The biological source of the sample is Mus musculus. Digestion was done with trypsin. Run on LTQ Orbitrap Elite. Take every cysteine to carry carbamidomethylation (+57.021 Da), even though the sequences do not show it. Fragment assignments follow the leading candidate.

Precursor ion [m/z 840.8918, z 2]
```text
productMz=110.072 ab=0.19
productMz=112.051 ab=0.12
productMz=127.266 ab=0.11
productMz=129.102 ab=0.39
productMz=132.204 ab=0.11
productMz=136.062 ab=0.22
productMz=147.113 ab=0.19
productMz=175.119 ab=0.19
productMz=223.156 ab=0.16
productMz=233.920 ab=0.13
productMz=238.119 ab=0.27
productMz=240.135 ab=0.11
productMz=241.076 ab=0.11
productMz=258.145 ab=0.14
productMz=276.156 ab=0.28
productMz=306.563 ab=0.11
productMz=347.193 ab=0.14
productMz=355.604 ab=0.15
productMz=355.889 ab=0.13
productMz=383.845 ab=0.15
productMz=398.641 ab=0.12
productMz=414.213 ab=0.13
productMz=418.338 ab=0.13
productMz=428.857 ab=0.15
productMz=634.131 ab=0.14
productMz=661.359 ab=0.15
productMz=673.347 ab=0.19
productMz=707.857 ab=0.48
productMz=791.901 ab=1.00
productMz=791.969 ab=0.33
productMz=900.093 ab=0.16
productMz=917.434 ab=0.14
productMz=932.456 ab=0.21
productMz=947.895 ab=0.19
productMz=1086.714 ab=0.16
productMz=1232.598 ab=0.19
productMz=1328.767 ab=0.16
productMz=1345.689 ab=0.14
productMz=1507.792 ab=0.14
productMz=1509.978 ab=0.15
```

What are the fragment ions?
m/z 147.113: y1 +K
m/z 276.156: y2 +E
m/z 347.193: y3 +A
m/z 932.456: y8
m/z 1232.598: y11 +DGK
m/z 1345.689: y12 +I
m/z 673.347: y12++
m/z 129.102: y1-H2O
m/z 258.145: y2-H2O
m/z 707.857: y13-H3PO4++
m/z 238.119: b3-H3PO4
m/z 791.901: p-H3PO4++

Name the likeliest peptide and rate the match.
APS[+79.9663]IDGKEDLDLAEK - 0.99

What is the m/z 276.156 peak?
The peak at m/z 276.156 is the ion y2, which here means the last 2 residues (EK), charge 1+.

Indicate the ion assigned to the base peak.
It is p-H3PO4++ at m/z 791.901: the whole peptide after loss of phosphoric acid.